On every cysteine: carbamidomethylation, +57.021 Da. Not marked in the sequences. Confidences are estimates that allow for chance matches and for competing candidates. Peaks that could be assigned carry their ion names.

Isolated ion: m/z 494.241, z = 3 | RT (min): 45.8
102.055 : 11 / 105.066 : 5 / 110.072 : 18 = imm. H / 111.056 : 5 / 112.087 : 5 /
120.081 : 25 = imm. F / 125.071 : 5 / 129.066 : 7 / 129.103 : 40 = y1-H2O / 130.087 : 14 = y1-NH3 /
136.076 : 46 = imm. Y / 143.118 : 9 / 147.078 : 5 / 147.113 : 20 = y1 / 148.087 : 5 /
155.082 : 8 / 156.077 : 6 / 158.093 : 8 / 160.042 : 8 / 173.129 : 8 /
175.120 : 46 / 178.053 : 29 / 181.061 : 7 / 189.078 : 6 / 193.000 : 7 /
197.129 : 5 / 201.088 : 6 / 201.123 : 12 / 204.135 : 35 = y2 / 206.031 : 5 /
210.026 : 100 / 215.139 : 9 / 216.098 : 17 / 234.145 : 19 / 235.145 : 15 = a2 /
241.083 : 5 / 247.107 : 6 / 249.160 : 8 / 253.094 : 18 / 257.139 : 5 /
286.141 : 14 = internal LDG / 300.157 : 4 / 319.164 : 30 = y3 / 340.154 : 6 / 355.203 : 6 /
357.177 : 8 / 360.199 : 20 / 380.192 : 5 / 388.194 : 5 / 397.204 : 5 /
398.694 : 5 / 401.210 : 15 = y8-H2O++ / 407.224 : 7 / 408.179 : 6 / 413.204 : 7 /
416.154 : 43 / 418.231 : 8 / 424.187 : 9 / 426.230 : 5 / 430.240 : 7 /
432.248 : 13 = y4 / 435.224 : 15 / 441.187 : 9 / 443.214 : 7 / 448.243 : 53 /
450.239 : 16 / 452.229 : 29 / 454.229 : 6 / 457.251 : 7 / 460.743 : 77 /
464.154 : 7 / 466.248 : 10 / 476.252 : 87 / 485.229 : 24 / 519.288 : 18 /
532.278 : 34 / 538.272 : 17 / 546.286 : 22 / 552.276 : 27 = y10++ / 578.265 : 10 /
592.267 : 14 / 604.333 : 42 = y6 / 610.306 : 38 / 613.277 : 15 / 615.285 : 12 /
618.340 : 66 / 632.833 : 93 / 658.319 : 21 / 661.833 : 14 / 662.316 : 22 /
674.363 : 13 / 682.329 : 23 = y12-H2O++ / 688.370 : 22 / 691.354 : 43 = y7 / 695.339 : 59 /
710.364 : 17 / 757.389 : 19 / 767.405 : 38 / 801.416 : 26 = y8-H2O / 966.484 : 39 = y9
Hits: {"VYDHFQSATLDGK": "99%"}
Explained intensity: 25%
Backbone bonds with an ion: 8 of 12
From protein: Dolichyl-diphosphooligosaccharide--protein glycosyltransferase 48 kDa subunit (CHLRE_14g614100v5, A0A2K3CXI7)
Protein positions: 133-145
Protein's organism: Chlamydomonas reinhardtii
Residues whose order the peaks leave open: V1-D3, F5-Q6, A8-T9

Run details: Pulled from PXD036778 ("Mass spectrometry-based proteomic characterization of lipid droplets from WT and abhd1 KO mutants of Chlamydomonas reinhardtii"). The analysed material came from Chlamydomonas reinhardtii. Lipid droplets isolated by sucrose gradient flotation from French-press lysed N-starved cells, detergent and salt washed, trypsin digested, nanoLC-MS/MS on Q Exactive HF, label-free. Sample conditions: material: isolated lipid droplets; treatment: nitrogen starvation; genotype: abhd1-1 knockout. The protein sample was treated with trypsin for digestion. MS/MS acquired on Q Exactive HF.